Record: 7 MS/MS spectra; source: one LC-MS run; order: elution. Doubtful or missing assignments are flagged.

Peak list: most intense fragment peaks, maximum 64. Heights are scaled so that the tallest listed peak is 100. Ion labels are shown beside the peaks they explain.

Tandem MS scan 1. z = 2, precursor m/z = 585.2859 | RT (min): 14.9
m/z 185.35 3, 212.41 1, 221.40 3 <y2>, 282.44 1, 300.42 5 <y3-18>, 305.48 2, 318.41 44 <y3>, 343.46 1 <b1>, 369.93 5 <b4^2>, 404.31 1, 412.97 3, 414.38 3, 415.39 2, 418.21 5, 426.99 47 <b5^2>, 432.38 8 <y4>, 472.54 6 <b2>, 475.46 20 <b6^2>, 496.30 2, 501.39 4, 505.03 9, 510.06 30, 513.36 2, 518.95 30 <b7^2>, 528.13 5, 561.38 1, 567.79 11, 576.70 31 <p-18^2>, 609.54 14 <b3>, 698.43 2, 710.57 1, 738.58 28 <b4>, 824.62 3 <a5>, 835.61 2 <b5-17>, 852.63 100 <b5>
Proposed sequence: [TMT6plex]-LEHENPSD
Posterior probability: 0.99
Modified residues: a TMT 6/10/11-plex tag on the N-terminus; Formula: C46[13C]4H77N12[15N]O19; Theoretical neutral mass: 1168.5563 Da; Precursor mass error: +0.8 ppm; Share of listed intensity explained: 79%; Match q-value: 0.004; Source protein: Presequence protease, mitochondrial (PITRM1, Q5JRX3); Stretches of unproven order: none

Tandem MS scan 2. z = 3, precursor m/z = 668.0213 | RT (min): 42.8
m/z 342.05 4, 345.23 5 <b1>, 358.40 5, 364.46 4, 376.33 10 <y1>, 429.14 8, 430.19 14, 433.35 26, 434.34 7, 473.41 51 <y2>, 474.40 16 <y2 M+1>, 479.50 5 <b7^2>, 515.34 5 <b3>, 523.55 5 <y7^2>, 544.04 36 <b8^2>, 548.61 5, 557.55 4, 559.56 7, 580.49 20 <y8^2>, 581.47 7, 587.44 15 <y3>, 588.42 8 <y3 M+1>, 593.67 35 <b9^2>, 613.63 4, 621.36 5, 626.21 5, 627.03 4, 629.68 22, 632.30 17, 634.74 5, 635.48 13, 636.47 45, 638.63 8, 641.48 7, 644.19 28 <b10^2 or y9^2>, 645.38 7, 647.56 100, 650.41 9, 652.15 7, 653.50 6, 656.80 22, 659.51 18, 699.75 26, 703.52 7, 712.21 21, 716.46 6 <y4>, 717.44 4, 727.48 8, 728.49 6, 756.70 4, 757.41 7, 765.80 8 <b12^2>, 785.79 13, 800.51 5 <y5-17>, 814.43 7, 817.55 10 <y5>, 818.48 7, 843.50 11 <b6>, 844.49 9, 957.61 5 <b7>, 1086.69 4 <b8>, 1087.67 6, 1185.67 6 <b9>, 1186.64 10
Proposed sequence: [TMT6plex]-S[Formyl]AVEAQNEVTENPK[TMT6plex]
Posterior probability: 0.90
Modified residues: a TMT 6/10/11-plex tag on the N-terminus, formylation on S1 and a TMT 6/10/11-plex tag on K14; Formula: C79[13C]8H142N20[15N]2O31; Theoretical neutral mass: 2001.0420 Da; Precursor mass error: +0.0 ppm; Share of listed intensity explained: 36%; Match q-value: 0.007; Source protein: Leucine-rich repeat flightless-interacting protein 1 (LRRFIP1, Q32MZ4); Stretches of unproven order: A2-V3, E4-Q6

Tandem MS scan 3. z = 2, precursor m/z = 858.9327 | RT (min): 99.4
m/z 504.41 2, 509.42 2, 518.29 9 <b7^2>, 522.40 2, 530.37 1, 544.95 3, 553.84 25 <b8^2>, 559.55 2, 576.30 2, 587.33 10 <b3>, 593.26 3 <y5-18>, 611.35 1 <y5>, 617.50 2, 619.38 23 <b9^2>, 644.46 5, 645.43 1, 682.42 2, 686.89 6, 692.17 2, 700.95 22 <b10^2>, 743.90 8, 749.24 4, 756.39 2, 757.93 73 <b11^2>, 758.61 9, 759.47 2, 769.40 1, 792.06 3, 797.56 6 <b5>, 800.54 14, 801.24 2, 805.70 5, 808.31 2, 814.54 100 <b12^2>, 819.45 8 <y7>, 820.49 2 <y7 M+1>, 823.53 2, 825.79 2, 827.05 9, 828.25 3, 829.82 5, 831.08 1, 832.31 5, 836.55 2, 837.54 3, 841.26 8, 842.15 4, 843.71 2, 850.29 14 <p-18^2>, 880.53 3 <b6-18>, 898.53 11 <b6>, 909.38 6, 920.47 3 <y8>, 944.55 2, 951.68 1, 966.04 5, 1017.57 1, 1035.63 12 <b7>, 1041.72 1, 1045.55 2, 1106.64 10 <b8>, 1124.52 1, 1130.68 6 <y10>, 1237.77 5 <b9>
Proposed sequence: [TMT6plex]-NNEPLTHAMYNLA
Posterior probability: 0.99
Modified residues: a TMT 6/10/11-plex tag on the N-terminus; Formula: C72[13C]4H118N19[15N]O23S; Theoretical neutral mass: 1715.8504 Da; Precursor mass error: +0.3 ppm; Share of listed intensity explained: 70%; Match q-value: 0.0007; Source protein: ATP-dependent RNA helicase DHX30 (DHX30, Q7L2E3); Stretches of unproven order: N1-E3, P4-L5

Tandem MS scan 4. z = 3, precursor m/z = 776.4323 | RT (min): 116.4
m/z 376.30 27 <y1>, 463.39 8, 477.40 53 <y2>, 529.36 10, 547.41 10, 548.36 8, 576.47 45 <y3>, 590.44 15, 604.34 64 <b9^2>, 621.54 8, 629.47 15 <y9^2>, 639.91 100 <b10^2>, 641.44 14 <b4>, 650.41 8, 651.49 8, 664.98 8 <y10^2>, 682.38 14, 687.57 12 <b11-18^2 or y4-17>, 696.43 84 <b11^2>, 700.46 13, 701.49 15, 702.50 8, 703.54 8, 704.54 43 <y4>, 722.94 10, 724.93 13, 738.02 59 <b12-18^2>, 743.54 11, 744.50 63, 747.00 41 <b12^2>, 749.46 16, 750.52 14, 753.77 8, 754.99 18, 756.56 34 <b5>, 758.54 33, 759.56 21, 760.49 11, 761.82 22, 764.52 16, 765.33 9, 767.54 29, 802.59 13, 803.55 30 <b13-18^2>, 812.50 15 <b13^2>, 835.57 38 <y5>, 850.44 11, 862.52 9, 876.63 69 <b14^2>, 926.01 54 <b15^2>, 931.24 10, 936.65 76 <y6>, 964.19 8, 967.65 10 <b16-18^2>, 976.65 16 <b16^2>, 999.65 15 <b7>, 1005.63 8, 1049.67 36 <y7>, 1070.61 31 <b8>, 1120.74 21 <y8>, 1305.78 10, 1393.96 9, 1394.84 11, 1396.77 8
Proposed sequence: [TMT6plex]-ANLLN[Deamidated]NEAHAITMQVTK[TMT6plex]
Posterior probability: 0.50
Next best: [TMT6plex]-AN[Deamidated]LLNNEAHAITMQVTK[TMT6plex] [0.30]; [TMT6plex]-ANLLNN[Deamidated]EAHAITMQVTK[TMT6plex] [0.10]
Source protein: ATP-dependent DNA helicase Q1 (RECQL, P46063)

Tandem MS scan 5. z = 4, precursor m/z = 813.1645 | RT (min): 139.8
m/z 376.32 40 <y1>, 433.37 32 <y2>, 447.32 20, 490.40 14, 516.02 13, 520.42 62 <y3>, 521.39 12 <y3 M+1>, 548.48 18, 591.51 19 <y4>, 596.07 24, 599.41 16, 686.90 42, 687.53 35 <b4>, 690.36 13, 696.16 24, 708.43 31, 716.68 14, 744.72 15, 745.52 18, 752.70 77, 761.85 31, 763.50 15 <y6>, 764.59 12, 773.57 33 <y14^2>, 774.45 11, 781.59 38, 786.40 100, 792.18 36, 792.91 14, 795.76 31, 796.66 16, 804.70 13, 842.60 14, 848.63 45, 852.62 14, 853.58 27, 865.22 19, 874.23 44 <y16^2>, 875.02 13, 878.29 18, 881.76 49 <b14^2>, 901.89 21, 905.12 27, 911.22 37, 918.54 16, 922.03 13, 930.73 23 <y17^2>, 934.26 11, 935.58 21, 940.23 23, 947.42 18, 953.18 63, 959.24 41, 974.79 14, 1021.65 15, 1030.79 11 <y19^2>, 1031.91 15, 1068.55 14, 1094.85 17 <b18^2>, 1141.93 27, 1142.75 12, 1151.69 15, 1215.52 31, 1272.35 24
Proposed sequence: [TMT6plex]-IQSETNQC[Carbamidomethyl]SLISNGPSLELGEN[Deamidated]GASGK[TMT6plex]
Posterior probability: 0.45
Next best: [TMT6plex]-IQSETNQC[Carbamidomethyl]SLISN[Deamidated]GPSLELGENGASGK[TMT6plex] [0.25]; [TMT6plex]-IQSETN[Deamidated]QC[Carbamidomethyl]SLISNGPSLELGENGASGK[TMT6plex] [0.10]; other [0.20]

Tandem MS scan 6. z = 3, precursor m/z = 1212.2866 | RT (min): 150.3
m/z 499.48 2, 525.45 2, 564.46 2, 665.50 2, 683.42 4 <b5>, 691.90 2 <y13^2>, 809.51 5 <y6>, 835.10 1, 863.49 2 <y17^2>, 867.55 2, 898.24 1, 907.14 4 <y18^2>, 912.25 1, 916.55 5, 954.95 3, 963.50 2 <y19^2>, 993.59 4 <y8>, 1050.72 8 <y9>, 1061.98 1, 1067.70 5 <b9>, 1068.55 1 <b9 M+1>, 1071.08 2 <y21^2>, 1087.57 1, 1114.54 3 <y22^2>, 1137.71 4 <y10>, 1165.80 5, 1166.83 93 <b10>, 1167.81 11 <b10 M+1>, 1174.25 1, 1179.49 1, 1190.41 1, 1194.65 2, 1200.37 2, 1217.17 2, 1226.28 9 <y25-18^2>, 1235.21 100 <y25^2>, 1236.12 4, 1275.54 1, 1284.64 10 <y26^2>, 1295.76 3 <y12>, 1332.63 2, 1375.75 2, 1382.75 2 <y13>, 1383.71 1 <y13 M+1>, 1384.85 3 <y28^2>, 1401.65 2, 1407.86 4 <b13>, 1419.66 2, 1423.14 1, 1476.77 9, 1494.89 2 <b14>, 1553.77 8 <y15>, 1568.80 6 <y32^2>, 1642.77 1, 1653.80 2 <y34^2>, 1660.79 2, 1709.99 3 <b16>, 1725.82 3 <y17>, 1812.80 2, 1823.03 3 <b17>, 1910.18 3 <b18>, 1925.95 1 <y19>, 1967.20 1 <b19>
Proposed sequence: [TMT6plex]-VGLPSPSSLVPGSSSQLSGN[Deamidated]GNSGTSGPSGSTTSK[TMT6plex]
Posterior probability: 0.90
Next best: [TMT6plex]-VGLPSPSSLVPGSSSQLSGNGN[Deamidated]SGTSGPSGSTTSK[TMT6plex] [0.05]
Modified residues: a TMT 6/10/11-plex tag on the N-terminus, deamidation on N20 and a TMT 6/10/11-plex tag on K35; Formula: C145[13C]8H254N40[15N]2O59; Theoretical neutral mass: 3633.8375 Da; Precursor mass error: +0.1 ppm; Share of listed intensity explained: 82%; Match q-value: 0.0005; Source protein: Integrator complex subunit 12 (INTS12, Q96CB8); Stretches of unproven order: G2-L3, P4-S5, P6-S7, S8-L9, P11-S13, S15-Q16, G21-N22, G24-T25, P28-S29, G30-K35

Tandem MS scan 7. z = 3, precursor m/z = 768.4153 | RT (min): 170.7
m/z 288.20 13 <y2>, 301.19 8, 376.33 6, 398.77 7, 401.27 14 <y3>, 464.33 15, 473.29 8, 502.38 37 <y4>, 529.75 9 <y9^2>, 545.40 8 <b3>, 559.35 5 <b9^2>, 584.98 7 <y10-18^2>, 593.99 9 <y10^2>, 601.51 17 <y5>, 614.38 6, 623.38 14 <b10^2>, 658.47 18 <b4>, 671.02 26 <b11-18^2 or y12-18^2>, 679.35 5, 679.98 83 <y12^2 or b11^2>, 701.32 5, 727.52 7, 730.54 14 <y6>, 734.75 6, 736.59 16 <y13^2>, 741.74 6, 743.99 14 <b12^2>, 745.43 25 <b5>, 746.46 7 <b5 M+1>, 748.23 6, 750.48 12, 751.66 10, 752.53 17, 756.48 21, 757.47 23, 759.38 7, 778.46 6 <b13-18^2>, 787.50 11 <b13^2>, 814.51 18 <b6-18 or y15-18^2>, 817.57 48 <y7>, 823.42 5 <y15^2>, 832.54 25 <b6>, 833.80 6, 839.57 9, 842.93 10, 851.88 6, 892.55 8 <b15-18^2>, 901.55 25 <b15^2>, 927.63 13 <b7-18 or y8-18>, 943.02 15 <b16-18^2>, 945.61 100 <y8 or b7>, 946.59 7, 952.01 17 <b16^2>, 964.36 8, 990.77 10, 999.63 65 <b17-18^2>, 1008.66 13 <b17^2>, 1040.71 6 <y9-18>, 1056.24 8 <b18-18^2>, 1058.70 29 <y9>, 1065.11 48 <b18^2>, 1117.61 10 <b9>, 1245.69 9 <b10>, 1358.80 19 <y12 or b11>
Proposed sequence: [TMT6plex]-AEDLSSLN[Deamidated]GQLQSEVTLLR
Posterior probability: 0.45
Next best: other [0.55]

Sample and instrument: The sample comes from Homo sapiens. Digestion: trypsin. Spectra were acquired by CID fragmentation; the instrument was Orbitrap Fusion Lumos. Fragment m/z values are accurate only to about 0.5.